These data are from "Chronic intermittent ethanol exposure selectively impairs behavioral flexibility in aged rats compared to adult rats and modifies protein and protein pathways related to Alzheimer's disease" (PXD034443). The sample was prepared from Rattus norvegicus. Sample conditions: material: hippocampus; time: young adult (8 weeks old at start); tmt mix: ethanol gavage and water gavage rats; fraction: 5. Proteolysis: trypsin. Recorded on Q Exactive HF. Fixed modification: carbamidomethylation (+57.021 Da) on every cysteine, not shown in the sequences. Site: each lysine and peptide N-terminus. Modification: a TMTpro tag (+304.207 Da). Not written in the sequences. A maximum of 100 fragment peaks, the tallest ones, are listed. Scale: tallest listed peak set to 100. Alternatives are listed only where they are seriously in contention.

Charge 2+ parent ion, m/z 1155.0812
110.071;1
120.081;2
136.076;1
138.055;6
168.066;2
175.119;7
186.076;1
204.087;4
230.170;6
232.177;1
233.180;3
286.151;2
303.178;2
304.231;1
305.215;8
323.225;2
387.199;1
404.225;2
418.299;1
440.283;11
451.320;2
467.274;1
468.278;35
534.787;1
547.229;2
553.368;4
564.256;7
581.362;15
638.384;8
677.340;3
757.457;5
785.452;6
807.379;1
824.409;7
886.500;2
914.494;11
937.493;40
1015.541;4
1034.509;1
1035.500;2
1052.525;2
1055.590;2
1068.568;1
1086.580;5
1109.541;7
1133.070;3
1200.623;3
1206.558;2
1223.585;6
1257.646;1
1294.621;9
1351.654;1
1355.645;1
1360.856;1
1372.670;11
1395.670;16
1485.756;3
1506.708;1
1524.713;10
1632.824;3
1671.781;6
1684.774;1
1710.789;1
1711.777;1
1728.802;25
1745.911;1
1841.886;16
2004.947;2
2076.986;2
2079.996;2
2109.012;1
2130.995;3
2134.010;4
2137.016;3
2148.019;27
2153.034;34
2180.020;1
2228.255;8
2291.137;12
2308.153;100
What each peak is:
* 937.493 = y7+
* 468.278 = b1+
* 1728.802 = y15+
* 1841.886 = y16+
* 1395.670 = y12+
* 581.362 = b2+
* 1372.670 = b10+
* 914.494 = b5+
* 440.283 = a1+
* 1524.713 = y13+
* 1294.621 = y11+
* 638.384 = b3+
* 305.215 = tag ion
* 824.409 = y6+
* 175.119 = y1+
* 1109.541 = y9+
* 564.256 = y4+
* 785.452 = b4+
* 1223.585 = y10+
* 1671.781 = y14+
* 757.457 = a4+
* 1086.580 = b7+
* 1015.541 = b6+
* 553.368 = a2+
* 677.340 = y5+
* 1485.756 = b11+
* 1200.623 = b8+
* 1632.824 = b12+
* 120.081 = Imm-F
* 547.229 = y4-NH3+
* 404.225 = y3+
* 1052.525 = y8+
* 1206.558 = y10-NH3+
* 886.500 = a5+
* 286.151 = y2-NH3+
* 1035.500 = y8-NH3+
* 303.178 = y2+
* 387.199 = y3-NH3+
* 1506.708 = y13-H2O+
* 1711.777 = y15-NH3+
* 136.076 = Imm-Y
* 1068.568 = b7-H2O+
* 1034.509 = y8-H2O+
* 1745.911 = b13+
* 1355.645 = b10-NH3+
* 1710.789 = y15-H2O+
* 1257.646 = b9+
* 807.379 = y6-NH3+
Proposed sequence: YIGFETANGDIFICTQR
Assignment confidence: almost certain
Competing matches: none
Precursor mass error: -0.2 ppm; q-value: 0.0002; Neutral mass: 2308.148 Da